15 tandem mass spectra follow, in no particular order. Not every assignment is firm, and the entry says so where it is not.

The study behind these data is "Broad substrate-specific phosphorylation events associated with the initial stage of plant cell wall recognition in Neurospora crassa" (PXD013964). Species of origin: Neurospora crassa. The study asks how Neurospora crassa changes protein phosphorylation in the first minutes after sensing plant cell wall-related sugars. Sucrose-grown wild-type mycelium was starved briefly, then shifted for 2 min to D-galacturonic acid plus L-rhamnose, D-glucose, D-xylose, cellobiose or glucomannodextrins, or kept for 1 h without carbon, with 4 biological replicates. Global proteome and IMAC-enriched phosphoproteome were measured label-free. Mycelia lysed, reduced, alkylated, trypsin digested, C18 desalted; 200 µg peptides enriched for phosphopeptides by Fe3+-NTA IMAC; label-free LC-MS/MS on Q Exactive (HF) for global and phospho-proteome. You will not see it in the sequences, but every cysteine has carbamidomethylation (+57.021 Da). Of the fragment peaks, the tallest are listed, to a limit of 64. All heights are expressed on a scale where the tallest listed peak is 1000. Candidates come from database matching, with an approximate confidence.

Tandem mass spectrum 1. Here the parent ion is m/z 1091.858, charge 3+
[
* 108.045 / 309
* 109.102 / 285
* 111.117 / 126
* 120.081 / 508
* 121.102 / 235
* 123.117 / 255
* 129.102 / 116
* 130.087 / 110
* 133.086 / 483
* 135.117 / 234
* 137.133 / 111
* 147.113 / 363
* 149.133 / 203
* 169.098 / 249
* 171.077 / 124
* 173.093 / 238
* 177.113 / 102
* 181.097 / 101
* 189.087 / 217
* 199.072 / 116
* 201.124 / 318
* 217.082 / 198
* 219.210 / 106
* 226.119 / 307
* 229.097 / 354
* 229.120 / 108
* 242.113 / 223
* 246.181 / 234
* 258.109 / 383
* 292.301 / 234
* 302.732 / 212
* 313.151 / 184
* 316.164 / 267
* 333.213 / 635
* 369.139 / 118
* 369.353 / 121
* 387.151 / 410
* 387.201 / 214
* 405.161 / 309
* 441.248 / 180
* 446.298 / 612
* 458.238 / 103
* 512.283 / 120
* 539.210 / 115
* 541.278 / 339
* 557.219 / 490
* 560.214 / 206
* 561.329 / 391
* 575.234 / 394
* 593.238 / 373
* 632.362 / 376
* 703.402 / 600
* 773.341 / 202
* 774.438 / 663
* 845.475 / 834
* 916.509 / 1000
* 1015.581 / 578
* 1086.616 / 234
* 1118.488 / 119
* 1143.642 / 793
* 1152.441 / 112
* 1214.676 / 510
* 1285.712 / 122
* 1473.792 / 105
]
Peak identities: no ion series assigned
Top hit: not identified

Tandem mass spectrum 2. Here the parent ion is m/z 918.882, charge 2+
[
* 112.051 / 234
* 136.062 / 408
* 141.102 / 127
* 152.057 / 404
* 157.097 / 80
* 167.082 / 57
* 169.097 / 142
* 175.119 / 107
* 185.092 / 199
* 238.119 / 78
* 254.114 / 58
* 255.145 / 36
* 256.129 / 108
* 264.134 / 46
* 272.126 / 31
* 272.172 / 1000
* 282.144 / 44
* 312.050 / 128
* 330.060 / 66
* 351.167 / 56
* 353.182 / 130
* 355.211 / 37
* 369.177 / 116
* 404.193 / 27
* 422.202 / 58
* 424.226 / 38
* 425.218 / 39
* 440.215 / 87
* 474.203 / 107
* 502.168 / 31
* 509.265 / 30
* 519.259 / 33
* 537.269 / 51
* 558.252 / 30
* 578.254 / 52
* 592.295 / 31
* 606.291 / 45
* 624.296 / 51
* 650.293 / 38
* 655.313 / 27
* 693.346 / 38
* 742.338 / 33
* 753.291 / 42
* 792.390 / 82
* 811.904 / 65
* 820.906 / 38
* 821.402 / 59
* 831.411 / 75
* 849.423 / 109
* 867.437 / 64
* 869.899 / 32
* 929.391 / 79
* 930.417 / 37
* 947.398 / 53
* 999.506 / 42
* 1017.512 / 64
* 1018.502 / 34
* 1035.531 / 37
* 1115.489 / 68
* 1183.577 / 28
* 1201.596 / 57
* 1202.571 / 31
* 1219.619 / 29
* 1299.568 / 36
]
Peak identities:
  175.119 y1
  272.172 y2
  169.097 b2
  256.129 b3
  353.182 b4
  440.215 b5
  537.269 b6
  624.296 b7
  792.390 b9
  255.145 y2-NH3
  355.211 y3-H3PO4
  753.291 y7-H3PO4
  947.398 y9-H3PO4
  474.203 y9-H3PO4²⁺
  1115.489 y11-H3PO4
  558.252 y11-H3PO4²⁺
  1299.568 y13-H3PO4
  650.293 y13-H3PO4²⁺
  742.338 y15-H3PO4²⁺
  238.119 b3-H2O
  422.202 b5-H2O
  519.259 b6-H2O
  606.291 b7-H2O
  141.102 a2
  509.265 a6
  869.899 p-H3PO4²⁺
  157.097 int(PS-CO)
  167.082 int(PS-H2O)
  185.092 int(PS)
  254.114 int(SPS-H2O)
  264.134 int(PSP-H2O)
  272.126 int(SPS)
  282.144 int(PSP)
  369.177 int(PSPS)
Top hit: APSPSPSPAPPS(+79.97)GSST(+79.97)PR
ID confidence: 40%
Runners-up: APSPSPSPAPPSGS(+79.97)ST(+79.97)PR - 35%; APSPSPSPAPPSGSS(+79.97)T(+79.97)PR - 15%
The peaks do not settle the modification site.

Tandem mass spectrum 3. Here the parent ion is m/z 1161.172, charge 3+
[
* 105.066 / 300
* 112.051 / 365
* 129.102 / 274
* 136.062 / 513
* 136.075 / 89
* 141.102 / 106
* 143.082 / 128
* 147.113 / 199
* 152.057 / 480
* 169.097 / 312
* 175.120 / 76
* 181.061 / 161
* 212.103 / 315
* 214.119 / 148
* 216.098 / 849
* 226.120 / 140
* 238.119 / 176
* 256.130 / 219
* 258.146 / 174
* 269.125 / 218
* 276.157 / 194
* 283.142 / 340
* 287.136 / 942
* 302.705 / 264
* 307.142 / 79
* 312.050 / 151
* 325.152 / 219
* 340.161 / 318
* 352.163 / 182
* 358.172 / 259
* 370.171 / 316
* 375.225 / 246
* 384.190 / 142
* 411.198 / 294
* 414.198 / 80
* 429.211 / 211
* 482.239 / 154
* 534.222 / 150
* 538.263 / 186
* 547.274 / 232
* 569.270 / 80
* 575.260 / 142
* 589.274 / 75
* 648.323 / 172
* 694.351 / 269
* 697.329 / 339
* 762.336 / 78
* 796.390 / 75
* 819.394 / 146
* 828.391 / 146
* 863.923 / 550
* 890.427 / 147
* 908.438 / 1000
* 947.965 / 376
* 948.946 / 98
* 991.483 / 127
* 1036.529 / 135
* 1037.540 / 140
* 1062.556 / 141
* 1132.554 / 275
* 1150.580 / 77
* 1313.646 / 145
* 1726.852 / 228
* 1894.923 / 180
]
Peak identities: no ion series assigned
Top hit: unidentified

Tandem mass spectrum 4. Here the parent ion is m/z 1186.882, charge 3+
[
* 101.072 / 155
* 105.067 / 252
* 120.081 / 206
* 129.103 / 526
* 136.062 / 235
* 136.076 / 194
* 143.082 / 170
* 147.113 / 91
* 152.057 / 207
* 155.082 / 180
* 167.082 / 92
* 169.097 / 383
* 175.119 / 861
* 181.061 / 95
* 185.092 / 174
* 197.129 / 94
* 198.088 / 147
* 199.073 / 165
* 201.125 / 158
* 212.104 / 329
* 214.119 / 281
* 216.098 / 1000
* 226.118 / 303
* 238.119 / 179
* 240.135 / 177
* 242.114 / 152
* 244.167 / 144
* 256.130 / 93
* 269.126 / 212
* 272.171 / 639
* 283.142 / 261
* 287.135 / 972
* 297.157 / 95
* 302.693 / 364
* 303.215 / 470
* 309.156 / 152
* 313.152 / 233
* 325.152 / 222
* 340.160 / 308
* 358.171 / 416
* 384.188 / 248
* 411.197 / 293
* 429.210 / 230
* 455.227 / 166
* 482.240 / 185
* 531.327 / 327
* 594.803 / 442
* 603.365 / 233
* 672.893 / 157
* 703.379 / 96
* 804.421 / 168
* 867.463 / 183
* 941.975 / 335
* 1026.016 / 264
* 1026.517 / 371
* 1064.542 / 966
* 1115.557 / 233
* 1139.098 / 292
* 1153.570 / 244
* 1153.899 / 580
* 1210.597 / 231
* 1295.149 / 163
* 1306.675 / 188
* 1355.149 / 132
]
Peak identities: no ion series assigned
Top hit: none found

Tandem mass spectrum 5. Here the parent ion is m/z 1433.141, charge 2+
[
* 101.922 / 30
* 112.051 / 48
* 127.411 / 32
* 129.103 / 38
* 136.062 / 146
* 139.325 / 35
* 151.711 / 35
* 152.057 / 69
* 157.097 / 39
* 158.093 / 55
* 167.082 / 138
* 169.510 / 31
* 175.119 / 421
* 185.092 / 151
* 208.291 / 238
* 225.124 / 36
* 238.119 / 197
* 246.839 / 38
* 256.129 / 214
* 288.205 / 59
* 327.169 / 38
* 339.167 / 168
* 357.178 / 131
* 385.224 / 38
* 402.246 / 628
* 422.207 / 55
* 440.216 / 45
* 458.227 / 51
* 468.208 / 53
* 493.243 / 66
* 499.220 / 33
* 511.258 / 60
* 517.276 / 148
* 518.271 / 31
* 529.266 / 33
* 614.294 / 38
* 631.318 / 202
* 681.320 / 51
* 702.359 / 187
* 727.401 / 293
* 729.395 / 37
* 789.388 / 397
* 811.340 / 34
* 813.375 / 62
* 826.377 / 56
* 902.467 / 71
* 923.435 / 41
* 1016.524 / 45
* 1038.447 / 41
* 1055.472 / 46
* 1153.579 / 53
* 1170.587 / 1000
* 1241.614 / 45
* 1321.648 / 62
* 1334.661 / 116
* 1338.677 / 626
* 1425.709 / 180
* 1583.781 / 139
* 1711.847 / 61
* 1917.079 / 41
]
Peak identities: no ion series assigned
Top hit: none found

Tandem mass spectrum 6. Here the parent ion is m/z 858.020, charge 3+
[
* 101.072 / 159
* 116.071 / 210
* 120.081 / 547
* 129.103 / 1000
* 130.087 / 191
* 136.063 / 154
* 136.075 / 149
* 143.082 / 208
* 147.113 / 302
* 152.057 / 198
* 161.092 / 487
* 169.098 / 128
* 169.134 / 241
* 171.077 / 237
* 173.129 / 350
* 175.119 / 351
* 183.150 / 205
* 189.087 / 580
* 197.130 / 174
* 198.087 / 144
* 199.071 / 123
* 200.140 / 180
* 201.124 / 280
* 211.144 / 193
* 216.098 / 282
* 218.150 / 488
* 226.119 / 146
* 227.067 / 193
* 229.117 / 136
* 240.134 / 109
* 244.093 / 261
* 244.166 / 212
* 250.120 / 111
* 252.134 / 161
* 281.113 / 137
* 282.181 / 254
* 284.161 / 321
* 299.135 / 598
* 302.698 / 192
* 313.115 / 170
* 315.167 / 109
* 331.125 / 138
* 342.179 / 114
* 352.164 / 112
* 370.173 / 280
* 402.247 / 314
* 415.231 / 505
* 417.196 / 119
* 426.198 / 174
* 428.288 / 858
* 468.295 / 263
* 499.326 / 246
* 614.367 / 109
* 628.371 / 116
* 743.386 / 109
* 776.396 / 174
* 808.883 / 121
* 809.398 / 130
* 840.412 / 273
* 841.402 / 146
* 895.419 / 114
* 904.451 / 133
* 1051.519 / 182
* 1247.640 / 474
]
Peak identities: no ion series assigned
Top hit: no peptide assigned

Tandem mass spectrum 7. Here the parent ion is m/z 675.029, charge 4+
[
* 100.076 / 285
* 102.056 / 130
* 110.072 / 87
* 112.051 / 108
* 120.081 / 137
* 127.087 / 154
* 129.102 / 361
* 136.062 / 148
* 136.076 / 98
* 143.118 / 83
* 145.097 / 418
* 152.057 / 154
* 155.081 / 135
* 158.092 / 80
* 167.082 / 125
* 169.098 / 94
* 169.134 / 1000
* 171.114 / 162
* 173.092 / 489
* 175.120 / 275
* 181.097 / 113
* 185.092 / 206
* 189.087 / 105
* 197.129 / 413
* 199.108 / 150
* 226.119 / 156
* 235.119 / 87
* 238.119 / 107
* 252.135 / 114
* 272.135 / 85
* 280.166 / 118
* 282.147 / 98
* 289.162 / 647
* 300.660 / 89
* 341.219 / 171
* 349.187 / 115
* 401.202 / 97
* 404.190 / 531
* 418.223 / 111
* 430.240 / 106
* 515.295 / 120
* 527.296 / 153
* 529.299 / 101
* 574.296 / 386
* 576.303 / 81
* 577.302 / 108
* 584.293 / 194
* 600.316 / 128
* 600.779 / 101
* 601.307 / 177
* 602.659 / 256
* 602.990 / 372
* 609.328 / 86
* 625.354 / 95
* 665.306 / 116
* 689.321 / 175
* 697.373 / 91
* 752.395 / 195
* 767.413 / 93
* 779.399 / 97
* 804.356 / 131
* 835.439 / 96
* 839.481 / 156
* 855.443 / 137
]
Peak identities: no ion series assigned
Top hit: no confident match

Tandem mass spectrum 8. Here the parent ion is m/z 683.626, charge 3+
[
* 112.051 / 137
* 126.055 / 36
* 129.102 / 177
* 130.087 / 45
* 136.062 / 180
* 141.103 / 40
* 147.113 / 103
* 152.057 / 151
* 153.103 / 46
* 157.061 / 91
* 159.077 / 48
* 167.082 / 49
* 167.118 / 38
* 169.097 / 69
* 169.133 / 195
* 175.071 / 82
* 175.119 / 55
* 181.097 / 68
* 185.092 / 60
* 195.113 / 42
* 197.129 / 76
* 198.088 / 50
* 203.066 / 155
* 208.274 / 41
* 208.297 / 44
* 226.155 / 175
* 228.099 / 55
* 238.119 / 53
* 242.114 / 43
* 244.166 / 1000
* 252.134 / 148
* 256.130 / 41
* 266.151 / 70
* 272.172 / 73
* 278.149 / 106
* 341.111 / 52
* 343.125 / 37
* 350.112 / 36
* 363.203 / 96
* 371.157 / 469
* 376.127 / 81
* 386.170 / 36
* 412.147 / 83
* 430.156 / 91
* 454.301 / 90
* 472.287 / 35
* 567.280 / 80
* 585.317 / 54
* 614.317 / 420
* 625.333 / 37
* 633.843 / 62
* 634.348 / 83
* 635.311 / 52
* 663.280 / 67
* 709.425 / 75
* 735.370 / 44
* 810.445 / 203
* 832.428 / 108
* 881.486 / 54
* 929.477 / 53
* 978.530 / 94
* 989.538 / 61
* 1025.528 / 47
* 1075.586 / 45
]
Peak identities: no ion series assigned
Top hit: unidentified

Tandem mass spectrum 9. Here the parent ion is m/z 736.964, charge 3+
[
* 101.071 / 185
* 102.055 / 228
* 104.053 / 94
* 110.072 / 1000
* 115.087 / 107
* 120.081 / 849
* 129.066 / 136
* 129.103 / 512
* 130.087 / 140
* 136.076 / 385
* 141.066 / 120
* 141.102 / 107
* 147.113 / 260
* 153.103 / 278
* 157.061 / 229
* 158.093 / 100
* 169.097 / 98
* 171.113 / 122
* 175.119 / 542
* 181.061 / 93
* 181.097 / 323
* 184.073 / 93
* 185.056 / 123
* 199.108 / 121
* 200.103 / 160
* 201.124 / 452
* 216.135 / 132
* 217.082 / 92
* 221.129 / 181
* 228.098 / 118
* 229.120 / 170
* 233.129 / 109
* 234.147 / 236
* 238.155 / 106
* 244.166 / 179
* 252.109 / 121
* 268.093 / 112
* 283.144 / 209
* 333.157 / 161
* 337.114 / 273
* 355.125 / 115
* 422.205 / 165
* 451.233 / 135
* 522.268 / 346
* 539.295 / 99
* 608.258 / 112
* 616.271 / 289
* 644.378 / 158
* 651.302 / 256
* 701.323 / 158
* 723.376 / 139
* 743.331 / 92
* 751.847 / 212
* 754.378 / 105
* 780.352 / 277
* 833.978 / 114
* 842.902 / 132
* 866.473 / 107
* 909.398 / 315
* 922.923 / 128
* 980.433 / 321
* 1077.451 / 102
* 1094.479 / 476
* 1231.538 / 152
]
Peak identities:
  175.119 y1
  451.233 y3
  522.268 y4
  651.302 y5
  780.352 y6
  909.398 y7
  980.433 y8
  1094.479 y9
  1231.538 y10
  616.271 y10²⁺
  701.323 y12²⁺
  751.847 y13²⁺
  158.093 y1-NH3
  1077.451 y9-NH3
  743.331 y13-NH3²⁺
  842.902 y15-H3PO4²⁺
  141.066 b2-H3PO4
  228.098 b3-H3PO4
  171.113 int(GL)
  252.109 int(HN)
  102.055 imm. E
  110.072 imm. H
  120.081 imm. F
Top hit: AS(+79.97)STS(+79.97)LTGLHNAEEEAFER
ID confidence: 60%
Runners-up: ASS(+79.97)TS(+79.97)LTGLHNAEEEAFER - 20%; ASST(+79.97)S(+79.97)LTGLHNAEEEAFER - 5%; AS(+79.97)ST(+79.97)SLTGLHNAEEEAFER - 5%
The peaks do not settle the modification site.

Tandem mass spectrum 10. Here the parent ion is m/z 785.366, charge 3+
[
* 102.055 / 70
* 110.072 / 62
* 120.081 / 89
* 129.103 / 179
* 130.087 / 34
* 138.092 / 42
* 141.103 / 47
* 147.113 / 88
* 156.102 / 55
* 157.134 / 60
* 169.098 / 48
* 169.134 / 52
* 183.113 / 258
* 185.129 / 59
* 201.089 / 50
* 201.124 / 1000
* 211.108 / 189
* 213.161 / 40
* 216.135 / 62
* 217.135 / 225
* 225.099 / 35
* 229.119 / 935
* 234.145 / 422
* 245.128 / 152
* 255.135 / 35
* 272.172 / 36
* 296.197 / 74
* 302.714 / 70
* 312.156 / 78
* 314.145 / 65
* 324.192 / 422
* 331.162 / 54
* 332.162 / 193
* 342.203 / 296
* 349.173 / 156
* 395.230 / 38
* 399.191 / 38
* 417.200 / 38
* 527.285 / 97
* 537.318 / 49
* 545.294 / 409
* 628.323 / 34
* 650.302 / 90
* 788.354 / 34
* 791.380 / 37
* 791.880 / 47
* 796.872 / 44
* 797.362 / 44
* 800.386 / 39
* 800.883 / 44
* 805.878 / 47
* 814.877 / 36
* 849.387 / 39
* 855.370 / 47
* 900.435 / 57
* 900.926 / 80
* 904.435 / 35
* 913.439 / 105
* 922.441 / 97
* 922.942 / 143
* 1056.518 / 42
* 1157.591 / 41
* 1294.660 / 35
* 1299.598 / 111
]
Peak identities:
  147.113 y1
  234.145 y2
  349.173 y3
  545.294 y5
  229.119 b2
  342.203 b3
  129.103 y1-H2O
  130.087 y1-NH3
  216.135 y2-H2O
  331.162 y3-H2O
  527.285 y5-H2O
  1157.591 y11-H3PO4
  1294.660 y12-H3PO4
  800.386 y15-H3PO4²⁺
  922.441 y17-H3PO4²⁺
  211.108 b2-H2O
  324.192 b3-H2O
  395.230 b4-H2O
  102.055 a1
  201.124 a2
  141.103 int(AP-CO)
  157.134 int(LA-CO)
  169.098 int(AP)
  185.129 int(LA)
  213.161 int(VL)
  217.135 int(PF-CO)
  225.099 int(SH)
  245.128 int(PF)
  312.156 int(PVD)
  314.145 int(PFS-H2O)
  332.162 int(PFS)
  399.191 int(PVDS)
  110.072 imm. H
  120.081 imm. F
  800.883 y15-H3PO4²⁺ iso1
  922.942 y17-H3PO4²⁺ iso1
Top hit: EVLAPFSMSHTNGRTT(+79.97)PVDSK
ID confidence: 85%
Runners-up: EVLAPFSMSHTNGRT(+79.97)TPVDSK - 10%
The peaks do not settle the modification site.
Explained intensity: 78%

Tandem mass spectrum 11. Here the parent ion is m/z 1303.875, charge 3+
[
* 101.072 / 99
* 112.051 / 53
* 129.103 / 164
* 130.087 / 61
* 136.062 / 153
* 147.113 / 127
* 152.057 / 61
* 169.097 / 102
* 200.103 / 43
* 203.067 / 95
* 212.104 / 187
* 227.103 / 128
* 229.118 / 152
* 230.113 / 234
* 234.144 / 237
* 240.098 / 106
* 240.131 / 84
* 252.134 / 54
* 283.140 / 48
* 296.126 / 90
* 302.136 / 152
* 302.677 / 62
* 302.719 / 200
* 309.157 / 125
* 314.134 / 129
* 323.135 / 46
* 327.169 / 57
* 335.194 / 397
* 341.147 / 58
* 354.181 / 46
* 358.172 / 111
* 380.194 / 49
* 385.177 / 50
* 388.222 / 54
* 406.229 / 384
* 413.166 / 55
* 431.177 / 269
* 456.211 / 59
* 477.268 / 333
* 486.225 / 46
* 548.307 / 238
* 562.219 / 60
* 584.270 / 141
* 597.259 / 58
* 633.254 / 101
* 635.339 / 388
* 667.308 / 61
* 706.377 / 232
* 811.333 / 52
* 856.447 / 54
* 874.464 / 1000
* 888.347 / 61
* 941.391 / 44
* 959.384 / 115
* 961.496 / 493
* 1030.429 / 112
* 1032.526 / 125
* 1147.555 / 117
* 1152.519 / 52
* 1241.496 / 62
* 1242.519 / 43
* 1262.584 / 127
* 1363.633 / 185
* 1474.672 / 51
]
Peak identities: no ion series assigned
Top hit: no reliable match

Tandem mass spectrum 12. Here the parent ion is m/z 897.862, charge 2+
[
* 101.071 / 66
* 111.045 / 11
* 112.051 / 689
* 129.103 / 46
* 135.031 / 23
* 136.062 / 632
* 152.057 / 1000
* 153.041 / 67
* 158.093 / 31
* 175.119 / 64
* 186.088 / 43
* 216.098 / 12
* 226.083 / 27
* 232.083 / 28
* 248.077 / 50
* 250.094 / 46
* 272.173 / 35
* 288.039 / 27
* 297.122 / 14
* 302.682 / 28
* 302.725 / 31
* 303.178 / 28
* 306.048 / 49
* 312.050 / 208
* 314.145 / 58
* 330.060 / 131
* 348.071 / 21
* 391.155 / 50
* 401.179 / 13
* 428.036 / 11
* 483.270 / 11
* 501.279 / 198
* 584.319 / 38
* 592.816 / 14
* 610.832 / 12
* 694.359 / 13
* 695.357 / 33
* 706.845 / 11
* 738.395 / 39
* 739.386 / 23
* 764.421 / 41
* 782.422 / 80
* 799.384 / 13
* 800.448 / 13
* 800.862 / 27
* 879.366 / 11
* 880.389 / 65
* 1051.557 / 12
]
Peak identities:
  175.119 y1
  303.178 y2
  501.279 y4
  880.389 y7
  186.088 b2
  314.145 b3
  401.179 b4
  483.270 y4-H2O
  584.319 y5-H3PO4
  782.422 y7-H3PO4
  297.122 b3-NH3
  158.093 a2
  101.071 imm. Q
Top hit: NAQSM(+15.99)SS(+79.97)LPTT(+79.97)PTQR
ID confidence: 45%
Runners-up: NAQSM(+15.99)S(+79.97)SLPTT(+79.97)PTQR - 40%; NAQS(+79.97)M(+15.99)SSLPTT(+79.97)PTQR - 5%
The peaks do not settle the modification site.

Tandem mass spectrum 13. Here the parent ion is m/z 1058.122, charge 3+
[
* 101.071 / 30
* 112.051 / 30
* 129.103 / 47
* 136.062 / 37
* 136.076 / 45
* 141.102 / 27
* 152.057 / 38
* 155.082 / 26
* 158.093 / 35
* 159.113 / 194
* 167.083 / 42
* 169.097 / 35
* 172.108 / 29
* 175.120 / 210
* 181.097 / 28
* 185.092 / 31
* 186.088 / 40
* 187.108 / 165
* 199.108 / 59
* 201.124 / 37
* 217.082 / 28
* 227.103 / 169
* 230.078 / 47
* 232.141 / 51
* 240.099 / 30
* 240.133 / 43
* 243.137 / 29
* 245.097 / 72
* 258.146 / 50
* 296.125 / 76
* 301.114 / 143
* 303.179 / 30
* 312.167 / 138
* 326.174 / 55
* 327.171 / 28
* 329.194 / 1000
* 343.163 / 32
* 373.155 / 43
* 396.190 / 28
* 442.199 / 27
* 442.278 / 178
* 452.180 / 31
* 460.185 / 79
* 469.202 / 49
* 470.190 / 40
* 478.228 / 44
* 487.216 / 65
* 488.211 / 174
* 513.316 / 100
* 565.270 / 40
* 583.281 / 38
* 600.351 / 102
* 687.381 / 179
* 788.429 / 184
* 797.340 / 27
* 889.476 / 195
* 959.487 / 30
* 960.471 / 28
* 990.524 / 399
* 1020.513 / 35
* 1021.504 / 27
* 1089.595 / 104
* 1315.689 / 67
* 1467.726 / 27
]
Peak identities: no ion series assigned
Top hit: no confident match

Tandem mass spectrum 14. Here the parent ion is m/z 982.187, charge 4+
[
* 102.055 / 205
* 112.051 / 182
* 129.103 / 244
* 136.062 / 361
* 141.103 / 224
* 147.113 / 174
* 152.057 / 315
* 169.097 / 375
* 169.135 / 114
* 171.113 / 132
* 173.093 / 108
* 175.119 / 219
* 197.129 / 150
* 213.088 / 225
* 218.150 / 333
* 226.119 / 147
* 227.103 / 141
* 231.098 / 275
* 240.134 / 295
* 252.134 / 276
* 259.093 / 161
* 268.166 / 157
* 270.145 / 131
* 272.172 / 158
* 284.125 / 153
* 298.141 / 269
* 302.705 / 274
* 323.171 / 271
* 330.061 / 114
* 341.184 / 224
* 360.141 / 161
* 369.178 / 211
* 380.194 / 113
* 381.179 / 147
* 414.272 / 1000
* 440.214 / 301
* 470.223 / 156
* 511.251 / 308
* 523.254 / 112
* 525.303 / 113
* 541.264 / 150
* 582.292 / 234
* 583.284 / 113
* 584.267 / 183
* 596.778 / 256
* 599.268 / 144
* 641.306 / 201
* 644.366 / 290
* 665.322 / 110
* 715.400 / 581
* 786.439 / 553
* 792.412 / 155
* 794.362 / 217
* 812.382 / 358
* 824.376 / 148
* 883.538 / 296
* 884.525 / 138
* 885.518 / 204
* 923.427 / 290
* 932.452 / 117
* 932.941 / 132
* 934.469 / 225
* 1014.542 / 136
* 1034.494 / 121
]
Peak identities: no ion series assigned
Top hit: no confident match

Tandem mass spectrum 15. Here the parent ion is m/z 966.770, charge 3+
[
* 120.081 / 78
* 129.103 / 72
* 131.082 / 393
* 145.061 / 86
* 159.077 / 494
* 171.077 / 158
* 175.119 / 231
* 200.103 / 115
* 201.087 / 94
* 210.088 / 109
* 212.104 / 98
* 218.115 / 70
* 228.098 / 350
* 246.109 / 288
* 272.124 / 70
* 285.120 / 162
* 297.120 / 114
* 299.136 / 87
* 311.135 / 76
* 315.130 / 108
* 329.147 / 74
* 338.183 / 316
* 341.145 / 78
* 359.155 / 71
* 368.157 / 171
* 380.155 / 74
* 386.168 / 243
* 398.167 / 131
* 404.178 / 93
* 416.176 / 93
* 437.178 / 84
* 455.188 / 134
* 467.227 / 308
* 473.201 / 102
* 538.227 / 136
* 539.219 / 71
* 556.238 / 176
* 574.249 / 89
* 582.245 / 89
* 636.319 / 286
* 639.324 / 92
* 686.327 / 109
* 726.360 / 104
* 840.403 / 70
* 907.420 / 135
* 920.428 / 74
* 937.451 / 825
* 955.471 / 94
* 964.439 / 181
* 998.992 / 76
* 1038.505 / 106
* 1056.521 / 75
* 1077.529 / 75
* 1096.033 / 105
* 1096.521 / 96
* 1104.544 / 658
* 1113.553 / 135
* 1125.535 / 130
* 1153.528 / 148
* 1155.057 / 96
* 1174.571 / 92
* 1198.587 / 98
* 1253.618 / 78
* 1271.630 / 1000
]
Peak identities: no ion series assigned
Top hit: none found